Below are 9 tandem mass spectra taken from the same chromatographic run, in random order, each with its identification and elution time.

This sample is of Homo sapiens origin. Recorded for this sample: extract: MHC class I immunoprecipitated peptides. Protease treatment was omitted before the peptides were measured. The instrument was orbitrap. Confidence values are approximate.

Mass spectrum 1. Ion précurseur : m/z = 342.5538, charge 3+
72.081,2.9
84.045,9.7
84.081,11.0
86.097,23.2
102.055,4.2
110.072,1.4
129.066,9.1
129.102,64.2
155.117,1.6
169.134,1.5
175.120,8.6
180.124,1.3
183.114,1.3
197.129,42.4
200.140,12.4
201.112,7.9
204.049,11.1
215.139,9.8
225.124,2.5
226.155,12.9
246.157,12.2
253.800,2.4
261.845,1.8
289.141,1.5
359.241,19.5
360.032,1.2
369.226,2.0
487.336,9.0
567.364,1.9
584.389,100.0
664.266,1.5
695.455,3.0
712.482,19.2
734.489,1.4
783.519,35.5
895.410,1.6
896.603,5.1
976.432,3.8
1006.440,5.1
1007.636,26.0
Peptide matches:
1. EIAKPKLAR	99%
Marked peaks: 84.045 [E-H2O immonium], 84.081 [K-NH3 immonium], 86.097 [L/I immonium], 102.055 [a1], 175.120 [y1], 180.124 [y3^2], 200.140 [internal-AK], 215.139 [a2], 225.124 [b2-H2O], 226.155 [internal-KP], 246.157 [y2], 261.845 [y7^3], 359.241 [y3], 487.336 [y4], 567.364 [y5-NH3], 584.389 [y5], 695.455 [y6-NH3], 712.482 [y6], 783.519 [y7], 896.603 [y8]
RT: 27.2 min

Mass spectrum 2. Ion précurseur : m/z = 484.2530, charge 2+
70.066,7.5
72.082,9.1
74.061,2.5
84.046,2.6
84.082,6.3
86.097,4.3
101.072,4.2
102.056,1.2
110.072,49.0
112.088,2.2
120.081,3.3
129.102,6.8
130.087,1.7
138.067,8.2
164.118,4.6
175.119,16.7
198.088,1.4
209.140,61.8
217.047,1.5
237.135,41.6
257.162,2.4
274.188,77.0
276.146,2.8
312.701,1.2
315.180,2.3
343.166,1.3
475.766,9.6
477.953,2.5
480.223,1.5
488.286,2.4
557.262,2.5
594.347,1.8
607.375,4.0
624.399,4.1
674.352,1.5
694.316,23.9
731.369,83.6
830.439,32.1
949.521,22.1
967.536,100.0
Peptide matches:
1. HVGGEVDVR	99%
Marked peaks: 72.082 [V immonium], 84.046 [E-H2O immonium], 102.056 [E immonium], 110.072 [H immonium], 112.088 [R-NH3 immonium], 175.119 [y1], 209.140 [a2], 237.135 [b2], 257.162 [y2-NH3], 274.188 [y2], 276.146 [b3-H2O], 480.223 [b5], 488.286 [y4], 674.352 [y6], 694.316 [b7], 731.369 [y7], 830.439 [y8]
RT: 25.2 min

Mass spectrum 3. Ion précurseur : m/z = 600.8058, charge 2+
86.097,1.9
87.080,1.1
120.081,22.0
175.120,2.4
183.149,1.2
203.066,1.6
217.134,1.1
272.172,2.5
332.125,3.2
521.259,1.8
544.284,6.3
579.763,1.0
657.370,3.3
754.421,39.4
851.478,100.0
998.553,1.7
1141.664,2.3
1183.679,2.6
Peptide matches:
1. DSFPPLGNTPR	99%
Marked peaks: 86.097 [L/I immonium], 120.081 [F immonium], 175.120 [y1], 203.066 [b2], 272.172 [y2], 332.125 [b3-H2O], 544.284 [y5], 657.370 [y6], 754.421 [y7], 851.478 [y8]
RT: 60.6 min

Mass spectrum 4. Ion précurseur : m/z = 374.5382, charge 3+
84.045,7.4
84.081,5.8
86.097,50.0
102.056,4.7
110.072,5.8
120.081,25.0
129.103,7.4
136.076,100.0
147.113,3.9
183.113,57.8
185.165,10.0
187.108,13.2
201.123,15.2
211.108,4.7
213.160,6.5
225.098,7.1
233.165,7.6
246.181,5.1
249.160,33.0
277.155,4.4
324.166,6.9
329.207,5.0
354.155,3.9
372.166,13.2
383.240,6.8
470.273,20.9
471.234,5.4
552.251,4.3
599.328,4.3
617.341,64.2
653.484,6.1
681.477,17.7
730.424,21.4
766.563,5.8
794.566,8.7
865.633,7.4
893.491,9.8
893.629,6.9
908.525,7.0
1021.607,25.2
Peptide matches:
1. EVYLFSHVK	99%
Marked peaks: 84.045 [E-H2O immonium], 84.081 [K-NH3 immonium], 86.097 [L/I immonium], 102.056 [a1], 110.072 [H immonium], 120.081 [F immonium], 129.103 [y1-H2O], 136.076 [Y immonium], 147.113 [y1], 201.123 [a2], 211.108 [b2-H2O], 225.098 [internal-SH], 246.181 [y2], 249.160 [internal-YL-CO], 277.155 [internal-YL], 324.166 [internal-SHV], 354.155 [internal-FSH-H2O], 372.166 [internal-FSH], 383.240 [y3], 470.273 [y4], 471.234 [internal-FSHV], 599.328 [y5-H2O], 617.341 [y5], 730.424 [y6], 893.491 [y7]
RT: 57.4 min

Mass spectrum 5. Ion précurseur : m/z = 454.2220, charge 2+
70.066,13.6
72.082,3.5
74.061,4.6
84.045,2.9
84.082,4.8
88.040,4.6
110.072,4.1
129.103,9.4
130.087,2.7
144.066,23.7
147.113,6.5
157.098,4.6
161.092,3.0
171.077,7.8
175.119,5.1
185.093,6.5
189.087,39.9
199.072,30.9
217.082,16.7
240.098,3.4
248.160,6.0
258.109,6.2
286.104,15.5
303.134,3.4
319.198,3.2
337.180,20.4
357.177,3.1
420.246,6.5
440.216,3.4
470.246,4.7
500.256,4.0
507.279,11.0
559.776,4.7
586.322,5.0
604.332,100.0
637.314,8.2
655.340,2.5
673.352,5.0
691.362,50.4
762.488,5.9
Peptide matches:
1. DTSPSTATK	99%
Marked peaks: 70.066 [P immonium], 74.061 [T immonium], 84.082 [K-NH3 immonium], 88.040 [a1], 129.103 [y1-H2O], 130.087 [y1-NH3], 147.113 [y1], 157.098 [internal-SP-CO], 185.093 [internal-SP], 189.087 [a2], 199.072 [b2-H2O], 217.082 [b2], 248.160 [y2], 286.104 [b3-H2O], 319.198 [y3], 337.180 [y7-H2O^2], 357.177 [internal-PSTA], 420.246 [y4], 507.279 [y5], 586.322 [y6-H2O], 604.332 [y6], 673.352 [y7-H2O], 691.362 [y7]
RT: 14.9 min

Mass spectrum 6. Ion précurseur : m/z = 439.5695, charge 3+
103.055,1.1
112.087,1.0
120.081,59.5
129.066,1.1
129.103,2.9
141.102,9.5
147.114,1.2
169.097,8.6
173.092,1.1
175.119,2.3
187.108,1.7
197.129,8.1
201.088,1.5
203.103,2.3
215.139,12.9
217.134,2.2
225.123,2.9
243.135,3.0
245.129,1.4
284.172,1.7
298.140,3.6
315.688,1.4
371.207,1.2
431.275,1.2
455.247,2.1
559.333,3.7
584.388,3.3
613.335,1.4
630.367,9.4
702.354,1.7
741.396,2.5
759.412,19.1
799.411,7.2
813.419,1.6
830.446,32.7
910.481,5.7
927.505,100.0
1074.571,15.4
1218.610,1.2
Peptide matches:
1. ELFPAEAQRQK	99%
Marked peaks: 112.087 [R-NH3 immonium], 120.081 [F immonium], 129.103 [y1-H2O], 141.102 [internal-PA-CO], 147.114 [y1], 169.097 [internal-PA], 173.092 [internal-AE-CO], 201.088 [internal-AE], 215.139 [a2], 217.134 [internal-FP-CO], 225.123 [b2-H2O], 243.135 [b2], 245.129 [internal-FP], 298.140 [internal-PAE], 315.688 [y5^2], 371.207 [y6-H2O^2], 431.275 [y3], 455.247 [y8-H2O^2], 559.333 [y4], 613.335 [y5-NH3], 630.367 [y5], 741.396 [y6-H2O], 759.412 [y6], 813.419 [y7-NH3], 830.446 [y7], 910.481 [y8-NH3], 927.505 [y8], 1074.571 [y9]
RT: 42.6 min

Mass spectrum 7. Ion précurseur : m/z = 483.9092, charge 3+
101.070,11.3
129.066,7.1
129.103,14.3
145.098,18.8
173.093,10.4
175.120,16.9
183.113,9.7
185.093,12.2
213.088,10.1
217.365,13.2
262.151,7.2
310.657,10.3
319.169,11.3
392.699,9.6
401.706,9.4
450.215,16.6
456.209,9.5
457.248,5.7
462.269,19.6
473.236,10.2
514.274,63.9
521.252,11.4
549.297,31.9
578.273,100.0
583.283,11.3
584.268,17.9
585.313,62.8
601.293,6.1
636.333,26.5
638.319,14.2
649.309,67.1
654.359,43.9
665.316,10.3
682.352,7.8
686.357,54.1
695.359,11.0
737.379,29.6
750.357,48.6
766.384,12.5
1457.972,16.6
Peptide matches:
1. QTKDQVTAGAM(ox)QR	99%
Marked peaks: 101.070 [a1], 129.066 [internal-AG], 145.098 [internal-TA-CO], 173.093 [internal-TA], 175.120 [y1], 213.088 [b2-NH3], 392.699 [b7-NH3^2], 450.215 [y3], 456.209 [b4-NH3], 473.236 [b4], 514.274 [y5-CH4SO], 521.252 [y4], 578.273 [y5], 583.283 [b5-H2O], 584.268 [b5-NH3], 585.313 [y6-CH4SO], 601.293 [b5], 649.309 [y6], 682.352 [b6-H2O], 686.357 [y7-CH4SO], 750.357 [y7]
RT: 18.6 min

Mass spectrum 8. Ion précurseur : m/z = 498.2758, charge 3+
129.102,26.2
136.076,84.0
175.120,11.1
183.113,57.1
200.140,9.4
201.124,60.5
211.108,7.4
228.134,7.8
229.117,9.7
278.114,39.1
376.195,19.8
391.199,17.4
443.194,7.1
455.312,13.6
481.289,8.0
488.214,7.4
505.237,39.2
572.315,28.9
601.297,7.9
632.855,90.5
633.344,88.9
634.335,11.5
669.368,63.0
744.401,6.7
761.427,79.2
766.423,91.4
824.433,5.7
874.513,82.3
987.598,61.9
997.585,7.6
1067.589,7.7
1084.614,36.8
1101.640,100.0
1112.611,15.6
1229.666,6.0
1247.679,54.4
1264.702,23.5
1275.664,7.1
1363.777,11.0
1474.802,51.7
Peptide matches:
1. EVYNIIKKESNR	99%
Marked peaks: 136.076 [Y immonium], 175.120 [y1], 200.140 [internal-NI-CO], 201.124 [a2], 211.108 [b2-H2O], 228.134 [internal-NI], 229.117 [b2], 278.114 [internal-YN], 376.195 [y3], 391.199 [internal-YNI], 488.214 [b4-H2O], 505.237 [y4], 601.297 [b5-H2O], 632.855 [y10^2], 744.401 [y6-NH3], 761.427 [y6], 874.513 [y7], 987.598 [y8], 1084.614 [y9-NH3], 1101.640 [y9], 1247.679 [y10-NH3], 1264.702 [y10], 1363.777 [y11]
RT: 39.4 min

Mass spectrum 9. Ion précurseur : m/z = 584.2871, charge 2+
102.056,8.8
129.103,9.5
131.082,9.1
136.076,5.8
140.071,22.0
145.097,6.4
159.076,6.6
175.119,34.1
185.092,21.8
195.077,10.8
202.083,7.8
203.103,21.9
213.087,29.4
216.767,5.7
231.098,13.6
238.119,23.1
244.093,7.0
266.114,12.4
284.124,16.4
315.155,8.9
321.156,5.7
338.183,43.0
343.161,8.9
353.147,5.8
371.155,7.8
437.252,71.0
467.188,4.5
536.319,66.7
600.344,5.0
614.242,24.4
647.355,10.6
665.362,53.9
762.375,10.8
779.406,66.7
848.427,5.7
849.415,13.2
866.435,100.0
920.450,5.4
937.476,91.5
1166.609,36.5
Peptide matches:
1. ETASNEVVYR	99%
Marked peaks: 102.056 [a1], 131.082 [internal-AS-CO], 136.076 [Y immonium], 159.076 [internal-AS], 175.119 [y1], 202.083 [internal-SN], 203.103 [a2], 213.087 [b2-H2O], 231.098 [b2], 244.093 [internal-NE], 284.124 [b3-H2O], 321.156 [y2-NH3], 338.183 [y2], 343.161 [internal-NEV], 371.155 [b4-H2O], 437.252 [y3], 536.319 [y4], 614.242 [b6-H2O], 647.355 [y5-H2O], 665.362 [y5], 762.375 [y6-NH3], 779.406 [y6], 848.427 [y7-H2O], 849.415 [y7-NH3], 866.435 [y7], 920.450 [y8-NH3], 937.476 [y8]
RT: 34.8 min